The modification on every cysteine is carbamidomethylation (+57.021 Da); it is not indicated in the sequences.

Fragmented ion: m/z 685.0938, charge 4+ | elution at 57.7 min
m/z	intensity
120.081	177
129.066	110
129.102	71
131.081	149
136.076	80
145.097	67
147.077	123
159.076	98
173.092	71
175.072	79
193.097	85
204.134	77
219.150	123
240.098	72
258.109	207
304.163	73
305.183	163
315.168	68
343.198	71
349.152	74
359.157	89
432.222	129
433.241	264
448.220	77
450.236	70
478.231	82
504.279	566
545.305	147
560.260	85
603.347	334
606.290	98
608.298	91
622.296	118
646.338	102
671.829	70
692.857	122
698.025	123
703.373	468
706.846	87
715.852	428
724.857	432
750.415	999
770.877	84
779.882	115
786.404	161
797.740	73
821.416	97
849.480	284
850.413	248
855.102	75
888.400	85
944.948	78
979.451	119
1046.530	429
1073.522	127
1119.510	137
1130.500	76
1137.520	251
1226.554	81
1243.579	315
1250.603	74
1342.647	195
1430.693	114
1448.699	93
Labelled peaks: 204.134 = y2 +GK, 305.183 = y3 +T, 433.241 = y5 +GA, 504.279 = y6 +A, 603.347 = y7 +V, 750.415 = y8 +F, 849.480 = y9 +V, 1046.530 = y20++, 698.025 = y20+++, 797.740 = y23+++ +EGI, 821.416 = y24+++ +A, 855.102 = y25+++ +T, 175.072 = b2 +SS, 888.400 = b17++, 944.948 = b18++ +L, 129.102 = y1-H2O, 258.109 = b3-H2O, 147.077 = a2, 129.066 = internal AG, 131.081 = internal TG-CO, 145.097 = internal TA-CO, 159.076 = internal TG, 173.092 = internal TA, 359.157 = internal KDD, 120.081 = imm. F
Assignment: SSTAEGIPEKTDSKDDNLVFVAGATGK
Probability: 0.90
Not ruled out: none close
Modifications: none | Chemical formula: C116H189N31O45 | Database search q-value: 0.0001 | Stretches of unproven order: E5-I7, P8-N17, G23-A24, G26-K27

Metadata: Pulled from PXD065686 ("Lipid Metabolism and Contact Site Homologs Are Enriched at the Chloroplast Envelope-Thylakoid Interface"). Species sampled: Lathyrus oleraceus. Sample details: material: chloroplast membrane fraction; extract: sucrose gradient membrane fraction, in-gel tryptic digest. The protein sample was treated with trypsin for digestion. MS/MS acquired on Orbitrap Eclipse.